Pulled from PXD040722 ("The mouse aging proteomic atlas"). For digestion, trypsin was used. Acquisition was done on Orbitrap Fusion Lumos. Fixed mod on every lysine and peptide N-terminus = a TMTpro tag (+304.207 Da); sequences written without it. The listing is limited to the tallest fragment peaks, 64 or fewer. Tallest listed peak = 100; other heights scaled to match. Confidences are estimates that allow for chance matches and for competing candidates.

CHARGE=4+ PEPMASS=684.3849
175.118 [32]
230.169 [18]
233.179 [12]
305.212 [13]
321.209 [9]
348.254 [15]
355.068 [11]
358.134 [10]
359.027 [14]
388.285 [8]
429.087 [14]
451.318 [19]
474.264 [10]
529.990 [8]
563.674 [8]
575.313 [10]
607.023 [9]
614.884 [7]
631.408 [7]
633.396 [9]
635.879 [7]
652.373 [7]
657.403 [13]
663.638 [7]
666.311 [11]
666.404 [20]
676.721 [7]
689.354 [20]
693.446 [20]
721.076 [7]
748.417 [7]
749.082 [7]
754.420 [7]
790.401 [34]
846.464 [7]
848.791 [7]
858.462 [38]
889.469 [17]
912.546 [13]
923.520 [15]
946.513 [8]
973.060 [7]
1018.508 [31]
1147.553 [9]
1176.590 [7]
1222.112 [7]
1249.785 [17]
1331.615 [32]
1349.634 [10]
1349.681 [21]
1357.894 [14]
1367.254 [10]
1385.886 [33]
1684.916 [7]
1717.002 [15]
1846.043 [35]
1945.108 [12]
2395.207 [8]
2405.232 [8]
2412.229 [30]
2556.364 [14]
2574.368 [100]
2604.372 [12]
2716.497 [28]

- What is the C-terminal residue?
  Arginine, R.

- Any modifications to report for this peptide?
  Yes. Modification(s): oxidation on W5.

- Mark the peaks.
  y1 +R 175.12; y4 +AVE 474.26; y5 +T 575.31; y6 +N 689.35; y7 +T 790.40; y8 +V 889.47; y9 +E 1018.51; y10 +E 1147.55; y11 +W[Oxidation] 1349.63; b4 1385.89; b4^2 693.45; b5^3 +W[Oxidation] 529.99; b6 +E 1717.00; b7 +E 1846.04; b7^2 923.52; b8 +V 1945.11; b8^2 973.06; b11^3 +TNT 754.42; y11-H2O 1331.62; y11-H2O^2 666.31; a4 1357.89; tag ion 305.21

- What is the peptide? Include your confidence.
  KKSEW[Oxidation]EEVTNTAVER
Estimated probability: 0.90

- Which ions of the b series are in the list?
  b4, b5, b6, b7, b8 and b11.